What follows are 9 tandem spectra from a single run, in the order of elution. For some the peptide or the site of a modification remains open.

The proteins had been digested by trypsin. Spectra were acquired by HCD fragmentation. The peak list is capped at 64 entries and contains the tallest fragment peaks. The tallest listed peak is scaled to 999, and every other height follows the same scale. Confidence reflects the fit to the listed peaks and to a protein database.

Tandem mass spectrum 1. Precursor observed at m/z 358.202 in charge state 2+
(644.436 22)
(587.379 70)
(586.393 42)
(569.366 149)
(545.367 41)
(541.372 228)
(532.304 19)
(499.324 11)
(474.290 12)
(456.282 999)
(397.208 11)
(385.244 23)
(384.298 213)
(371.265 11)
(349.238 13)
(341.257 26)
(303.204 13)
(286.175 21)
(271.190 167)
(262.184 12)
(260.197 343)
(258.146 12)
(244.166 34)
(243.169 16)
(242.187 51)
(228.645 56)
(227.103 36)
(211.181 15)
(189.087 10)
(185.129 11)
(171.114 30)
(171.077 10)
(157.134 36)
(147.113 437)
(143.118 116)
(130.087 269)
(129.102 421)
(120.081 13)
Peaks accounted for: 147.113 (y1 +K), 244.166 (y2 +P), 499.324 (y5 +LAA), 129.102 (y1-H2O), 130.087 (y1-NH3), 189.087 (a2)
Peptide matches: {"TDLAAPK": "40%"}
Observed mass: 714.389 Da

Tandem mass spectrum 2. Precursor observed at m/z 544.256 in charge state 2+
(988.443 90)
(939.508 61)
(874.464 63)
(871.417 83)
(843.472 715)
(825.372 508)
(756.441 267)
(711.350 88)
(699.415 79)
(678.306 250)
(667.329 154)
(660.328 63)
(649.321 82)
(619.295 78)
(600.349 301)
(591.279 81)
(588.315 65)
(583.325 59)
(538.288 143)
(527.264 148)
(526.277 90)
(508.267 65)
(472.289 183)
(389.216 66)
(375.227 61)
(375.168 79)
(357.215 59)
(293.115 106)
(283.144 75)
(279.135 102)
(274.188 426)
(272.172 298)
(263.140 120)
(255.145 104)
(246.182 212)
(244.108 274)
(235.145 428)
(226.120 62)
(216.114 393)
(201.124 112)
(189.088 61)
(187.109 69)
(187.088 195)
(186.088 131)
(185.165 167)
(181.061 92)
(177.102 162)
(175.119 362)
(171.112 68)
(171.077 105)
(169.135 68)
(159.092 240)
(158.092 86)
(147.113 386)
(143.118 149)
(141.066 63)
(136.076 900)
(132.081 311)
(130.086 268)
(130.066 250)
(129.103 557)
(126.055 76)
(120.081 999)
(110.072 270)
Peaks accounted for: 175.119 (y1 +R), 274.188 (y2 +V), 389.216 (y3 +D), 591.279 (y5 +SD), 678.306 (y6 +S), 825.372 (y7 +F), 988.443 (y8 +Y), 263.140 (b2 +VY), 158.092 (y1-NH3), 235.145 (a2), 120.081 (F immonium), 136.076 (Y immonium)
Peptide matches: {"VYFSSDDVR": "99%"}
Calculated mass: 1086.4982 Da
Observed mass: 1086.497 Da

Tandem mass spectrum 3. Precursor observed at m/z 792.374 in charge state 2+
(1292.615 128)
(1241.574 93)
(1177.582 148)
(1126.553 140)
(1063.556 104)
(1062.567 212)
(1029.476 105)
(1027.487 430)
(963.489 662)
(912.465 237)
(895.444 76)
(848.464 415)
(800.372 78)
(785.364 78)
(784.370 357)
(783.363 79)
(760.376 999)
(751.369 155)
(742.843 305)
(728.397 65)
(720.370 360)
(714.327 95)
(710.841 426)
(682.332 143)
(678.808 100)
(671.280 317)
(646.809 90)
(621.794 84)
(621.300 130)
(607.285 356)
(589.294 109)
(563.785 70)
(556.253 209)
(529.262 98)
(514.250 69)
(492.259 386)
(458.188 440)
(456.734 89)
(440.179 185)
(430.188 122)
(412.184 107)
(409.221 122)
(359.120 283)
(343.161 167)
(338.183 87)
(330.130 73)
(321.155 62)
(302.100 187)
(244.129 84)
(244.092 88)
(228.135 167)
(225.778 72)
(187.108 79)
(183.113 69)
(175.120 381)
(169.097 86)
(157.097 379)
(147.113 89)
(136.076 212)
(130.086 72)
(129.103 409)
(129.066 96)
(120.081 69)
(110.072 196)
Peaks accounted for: 175.120 (y1 +R), 338.183 (y2 +Y), 409.221 (y3 +A), 556.253 (y4 +M(ox)), 671.280 (y5 +D), 784.370 (y6 +I), 912.465 (y7 +K), 456.734 (y7(2+)), 1027.487 (y8 +D), 514.250 (y8(2+)), 1126.553 (y9 +V), 563.785 (y9(2+)), 1241.574 (y10 +D), 621.300 (y10(2+)), 678.808 (y11(2+) +D), 714.327 (y12(2+) +A), 742.843 (y13(2+) +G), 157.097 (b2 +VG), 228.135 (b3 +A), 343.161 (b4 +D), 458.188 (b5 +D), 800.372 (b8 +VDK), 321.155 (y2-NH3), 492.259 (y4-CH4SO), 607.285 (y5-CH4SO), 720.370 (y6-CH4SO), 848.464 (y7-CH4SO), 963.489 (y8-CH4SO), 1177.582 (y10-CH4SO), 589.294 (y10-CH4SO(2+)), 1292.615 (y11-CH4SO), 646.809 (y11-CH4SO(2+)), 682.332 (y12-CH4SO(2+)), 710.841 (y13-CH4SO(2+)), 440.179 (b5-H2O), 895.444 (b9-H2O), 129.103 (a2), 760.376 (precursor-CH4SO(2+)), 783.363 (precursor-H2O(2+)), 129.066 (internal GA), 244.092 (internal GAD), 244.129 (internal DK), 302.100 (internal ADD), 330.130 (internal DDV), 359.120 (internal GADD), 136.076 (Y immonium)
Peptide matches: {"VGADDVDKIDM(ox)AYR": "99%"}
Calculated mass: 1582.7297 Da
Observed mass: 1582.733 Da

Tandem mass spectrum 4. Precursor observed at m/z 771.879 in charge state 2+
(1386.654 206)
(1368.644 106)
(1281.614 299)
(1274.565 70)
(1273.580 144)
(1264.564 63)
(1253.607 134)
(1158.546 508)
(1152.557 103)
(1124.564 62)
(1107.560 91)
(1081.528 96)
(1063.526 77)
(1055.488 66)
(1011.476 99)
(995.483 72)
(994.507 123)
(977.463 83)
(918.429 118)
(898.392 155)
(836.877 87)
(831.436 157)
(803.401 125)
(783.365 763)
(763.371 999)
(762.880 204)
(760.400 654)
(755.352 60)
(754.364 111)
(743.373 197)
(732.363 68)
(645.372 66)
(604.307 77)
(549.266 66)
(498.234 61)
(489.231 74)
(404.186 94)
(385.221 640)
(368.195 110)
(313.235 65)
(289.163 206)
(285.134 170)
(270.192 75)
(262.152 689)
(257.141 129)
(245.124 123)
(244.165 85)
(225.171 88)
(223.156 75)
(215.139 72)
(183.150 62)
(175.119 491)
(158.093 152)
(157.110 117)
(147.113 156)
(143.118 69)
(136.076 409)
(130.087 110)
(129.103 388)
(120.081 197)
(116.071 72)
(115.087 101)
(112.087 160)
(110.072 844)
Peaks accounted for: 175.119 (y1 +R), 262.152 (y2 +S), 549.266 (y5 +SAE), 783.365 (y7 +AY), 898.392 (y8 +D), 1011.476 (y9 +I), 1158.546 (y10 +F), 1273.580 (y11 +D), 1386.654 (y12 +L), 270.192 (b2 +RL), 385.221 (b3 +D), 645.372 (b5 +FI), 760.400 (b6 +D), 831.436 (b7 +A), 994.507 (b8 +Y), 1081.528 (b9 +S), 1281.614 (b11 +AE), 1368.644 (b12 +S), 157.110 (y1-H2O), 158.093 (y1-NH3), 245.124 (y2-NH3), 368.195 (b3-NH3), 743.373 (b6-NH3), 1063.526 (b9-H2O), 762.880 (precursor-H2O(2+)), 763.371 (precursor-NH3(2+)), 112.087 (R-NH3 immonium), 120.081 (F immonium), 136.076 (Y immonium)
Peptide matches: {"RLDFIDAYSAESR": "99%"}
Calculated mass: 1541.7474 Da
Observed mass: 1541.743 Da
Likely also present: HFHLTEETLVAHPELYDHDAQSLDNR (4+, m/z 772.62): 285.134 (b2), 289.163 (y2), 604.307 (y5), 732.363 (y6), 803.401 (y7), 918.429 (y8), 1055.488 (y9)

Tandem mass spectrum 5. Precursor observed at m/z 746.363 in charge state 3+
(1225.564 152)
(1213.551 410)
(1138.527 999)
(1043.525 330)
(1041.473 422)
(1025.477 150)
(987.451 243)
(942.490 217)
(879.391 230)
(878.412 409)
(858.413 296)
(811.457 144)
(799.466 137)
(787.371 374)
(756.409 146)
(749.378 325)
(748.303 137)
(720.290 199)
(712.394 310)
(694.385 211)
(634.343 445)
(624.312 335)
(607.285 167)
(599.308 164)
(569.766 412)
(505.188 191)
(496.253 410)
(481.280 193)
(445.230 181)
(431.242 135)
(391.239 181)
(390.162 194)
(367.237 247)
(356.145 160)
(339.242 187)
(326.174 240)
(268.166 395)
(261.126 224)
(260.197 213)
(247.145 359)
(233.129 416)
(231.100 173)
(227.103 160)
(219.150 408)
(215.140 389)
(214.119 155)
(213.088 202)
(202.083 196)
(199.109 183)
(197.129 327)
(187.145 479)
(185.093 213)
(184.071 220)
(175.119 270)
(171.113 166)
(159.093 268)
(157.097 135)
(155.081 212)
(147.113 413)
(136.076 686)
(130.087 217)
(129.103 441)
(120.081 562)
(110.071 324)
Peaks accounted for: 147.113 (y1 +K), 260.197 (y2 +I), 391.239 (y3 +M), 634.343 (y5 +GW), 749.378 (y6 +D), 878.412 (y7 +E), 1041.473 (y8 +Y), 1138.527 (y9 +P), 569.766 (y9(2+)), 1225.564 (y10 +S), 215.140 (b2 +LT), 445.230 (b4 +ET), 599.308 (b6 +PG), 712.394 (b7 +L), 811.457 (b8 +V), 129.103 (y1-H2O), 130.087 (y1-NH3), 197.129 (b2-H2O), 326.174 (b3-H2O), 694.385 (b7-H2O), 187.145 (a2), 155.081 (internal PG), 157.097 (internal SP-CO), 171.113 (internal GL), 184.071 (internal NS-H2O), 185.093 (internal SP), 199.109 (internal TP), 202.083 (internal NS), 213.088 (internal TE-H2O), 214.119 (internal VN), 231.100 (internal TE), 233.129 (internal PY-CO), 261.126 (internal PY), 268.166 (internal PGL), 367.237 (internal PGLV), 481.280 (internal PGLVN), 136.076 (Y immonium), 159.093 (W immonium)
Peptide matches: {"LTETPGLVNSSPYEDGWMIK": "99%"}
Calculated mass: 2236.0722 Da
Observed mass: 2236.067 Da

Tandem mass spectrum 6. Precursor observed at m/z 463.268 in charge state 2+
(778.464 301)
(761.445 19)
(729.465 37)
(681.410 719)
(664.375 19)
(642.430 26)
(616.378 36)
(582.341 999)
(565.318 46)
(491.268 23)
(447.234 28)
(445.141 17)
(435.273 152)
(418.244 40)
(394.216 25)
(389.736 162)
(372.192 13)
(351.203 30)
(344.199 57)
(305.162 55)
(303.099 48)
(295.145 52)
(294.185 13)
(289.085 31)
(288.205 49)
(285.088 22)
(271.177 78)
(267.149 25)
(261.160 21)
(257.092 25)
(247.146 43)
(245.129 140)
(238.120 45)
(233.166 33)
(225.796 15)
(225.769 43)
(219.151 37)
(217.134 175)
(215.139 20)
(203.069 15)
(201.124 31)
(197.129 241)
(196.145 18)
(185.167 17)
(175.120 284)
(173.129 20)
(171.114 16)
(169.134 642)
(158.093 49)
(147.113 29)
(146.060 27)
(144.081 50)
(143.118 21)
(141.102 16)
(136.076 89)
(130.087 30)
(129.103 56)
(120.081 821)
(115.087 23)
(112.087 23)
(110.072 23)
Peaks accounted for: 175.120 (y1 +R), 288.205 (y2 +I), 435.273 (y3 +F), 582.341 (y4 +F), 681.410 (y5 +V), 245.129 (b2 +ML), 344.199 (b3 +V), 491.268 (b4 +F), 158.093 (y1-NH3), 271.177 (y2-NH3), 418.244 (y3-NH3), 565.318 (y4-NH3), 664.375 (y5-NH3), 217.134 (a2), 219.151 (internal VF-CO), 233.166 (internal FI-CO), 247.146 (internal VF), 261.160 (internal FI), 267.149 (internal FF-CO), 295.145 (internal FF), 394.216 (internal VFF), 112.087 (R-NH3 immonium), 120.081 (F immonium)
Peptide matches: {"MLVFFIR": "90%"}
Calculated mass: 924.5255 Da
Observed mass: 924.521 Da

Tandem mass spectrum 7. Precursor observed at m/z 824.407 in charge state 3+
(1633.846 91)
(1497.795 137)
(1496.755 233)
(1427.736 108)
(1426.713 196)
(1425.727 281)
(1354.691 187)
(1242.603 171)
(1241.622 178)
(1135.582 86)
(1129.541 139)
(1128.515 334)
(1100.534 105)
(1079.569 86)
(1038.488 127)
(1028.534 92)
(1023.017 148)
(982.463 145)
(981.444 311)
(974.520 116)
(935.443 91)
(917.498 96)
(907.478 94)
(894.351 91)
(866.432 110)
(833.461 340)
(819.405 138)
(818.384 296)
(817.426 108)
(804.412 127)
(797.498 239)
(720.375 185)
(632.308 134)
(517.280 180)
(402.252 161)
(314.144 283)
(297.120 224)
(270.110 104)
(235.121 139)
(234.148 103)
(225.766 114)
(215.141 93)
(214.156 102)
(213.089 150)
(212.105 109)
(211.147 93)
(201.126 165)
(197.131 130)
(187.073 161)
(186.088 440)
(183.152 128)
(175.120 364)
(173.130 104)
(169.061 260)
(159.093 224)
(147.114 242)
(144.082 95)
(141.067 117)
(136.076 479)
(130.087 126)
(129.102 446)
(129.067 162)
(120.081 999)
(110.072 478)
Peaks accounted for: 175.120 (y1 +R), 402.252 (y3 +LN), 517.280 (y4 +D), 632.308 (y5 +D), 818.384 (y6 +W), 981.444 (y7 +Y), 1128.515 (y8 +F), 1241.622 (y9 +L), 1354.691 (y10 +L), 1425.727 (y11 +A), 1496.755 (y12 +A), 1633.846 (y13 +H), 817.426 (y13(2+)), 1023.017 (y17(2+)), 186.088 (b2 +GQ), 314.144 (b3 +Q), 169.061 (b2-NH3), 297.120 (b3-NH3), 1100.534 (b11-NH3), 212.105 (internal NP), 235.121 (internal PH), 110.072 (H immonium), 120.081 (F immonium), 136.076 (Y immonium), 159.093 (W immonium)
Peptide matches: {"GQQIAENPHAALLFYWDDLNR": "99%"}
Calculated mass: 2470.2030 Da
Observed mass: 2470.199 Da

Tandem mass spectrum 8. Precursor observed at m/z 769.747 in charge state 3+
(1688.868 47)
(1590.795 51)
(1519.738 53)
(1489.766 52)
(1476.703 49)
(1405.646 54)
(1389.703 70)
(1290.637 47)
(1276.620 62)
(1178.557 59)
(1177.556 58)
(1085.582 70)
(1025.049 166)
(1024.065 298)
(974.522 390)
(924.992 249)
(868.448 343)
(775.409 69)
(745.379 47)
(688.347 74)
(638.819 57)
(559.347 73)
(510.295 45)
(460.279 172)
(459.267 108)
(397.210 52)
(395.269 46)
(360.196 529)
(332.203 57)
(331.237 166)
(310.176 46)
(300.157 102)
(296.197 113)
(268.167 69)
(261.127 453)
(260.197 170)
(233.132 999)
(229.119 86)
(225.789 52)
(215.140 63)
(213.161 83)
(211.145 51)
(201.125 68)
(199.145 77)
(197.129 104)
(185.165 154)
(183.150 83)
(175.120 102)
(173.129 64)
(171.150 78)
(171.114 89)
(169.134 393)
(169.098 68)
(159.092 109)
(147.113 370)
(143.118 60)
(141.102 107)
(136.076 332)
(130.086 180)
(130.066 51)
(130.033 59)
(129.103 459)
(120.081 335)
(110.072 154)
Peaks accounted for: 147.113 (y1 +K), 260.197 (y2 +L), 331.237 (y3 +A), 460.279 (y4 +E), 559.347 (y5 +V), 775.409 (y14(2+)), 868.448 (y16(2+) +GE), 924.992 (y17(2+) +L), 974.522 (y18(2+) +V), 1024.065 (y19(2+) +V), 261.127 (b2 +M(ox)I), 360.196 (b3 +V), 459.267 (b4 +V), 129.103 (y1-H2O), 130.086 (y1-NH3), 197.129 (b2-CH4SO), 296.197 (b3-CH4SO), 395.269 (b4-CH4SO), 233.132 (a2), 332.203 (a3), 143.118 (internal LG-CO), 171.114 (internal LG), 171.150 (internal VV-CO), 173.129 (internal SL-CO), 185.165 (internal IV-CO), 199.145 (internal VV), 201.125 (internal SL), 213.161 (internal IV), 229.119 (internal VE), 300.157 (internal LGE), 136.076 (Y immonium)
Peptide matches: {"M(ox)IVVLGELGGRDEYSLVEALK": "99%"}
Calculated mass: 2306.2192 Da
Observed mass: 2306.219 Da

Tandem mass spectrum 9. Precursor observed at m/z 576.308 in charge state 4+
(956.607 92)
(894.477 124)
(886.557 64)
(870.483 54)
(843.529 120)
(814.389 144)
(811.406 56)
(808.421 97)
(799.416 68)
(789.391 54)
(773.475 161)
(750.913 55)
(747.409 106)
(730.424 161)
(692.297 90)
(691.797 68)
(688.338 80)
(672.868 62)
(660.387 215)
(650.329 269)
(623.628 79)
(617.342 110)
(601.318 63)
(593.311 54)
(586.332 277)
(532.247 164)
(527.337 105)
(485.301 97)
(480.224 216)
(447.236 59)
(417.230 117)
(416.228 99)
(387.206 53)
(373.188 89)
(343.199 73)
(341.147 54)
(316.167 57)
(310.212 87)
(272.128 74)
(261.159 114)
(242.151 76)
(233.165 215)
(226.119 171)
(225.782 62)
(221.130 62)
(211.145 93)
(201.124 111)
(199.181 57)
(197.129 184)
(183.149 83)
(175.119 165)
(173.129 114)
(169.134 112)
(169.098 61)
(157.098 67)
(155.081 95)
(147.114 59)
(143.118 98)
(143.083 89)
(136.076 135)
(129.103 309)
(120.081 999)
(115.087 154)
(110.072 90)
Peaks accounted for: 175.119 (y1 +R), 480.224 (y4 +SM(ox)A), 593.311 (y5 +I), 650.329 (y6 +G), 601.318 (y12(2+)), 143.083 (b2 +AA), 242.151 (b3 +V), 343.199 (b4 +T), 416.228 (y4-CH4SO), 586.332 (y6-CH4SO), 870.483 (y9-CH4SO), 115.087 (a2), 316.167 (internal PAF), 373.188 (internal PQF), 387.206 (internal PAFA), 120.081 (F immonium)
Peptide matches: {"AAVTPAFAPQFPGLNGLGISM(ox)AR": "90%"}
Calculated mass: 2301.1940 Da
Observed mass: 2301.203 Da
Likely also present: VPLILGIWGGK (2+, m/z 576.86): 147.114 (y1), 197.129 (b2), 261.159 (y3), 310.212 (b3), 447.236 (y4), 617.342 (y6), 730.424 (y7)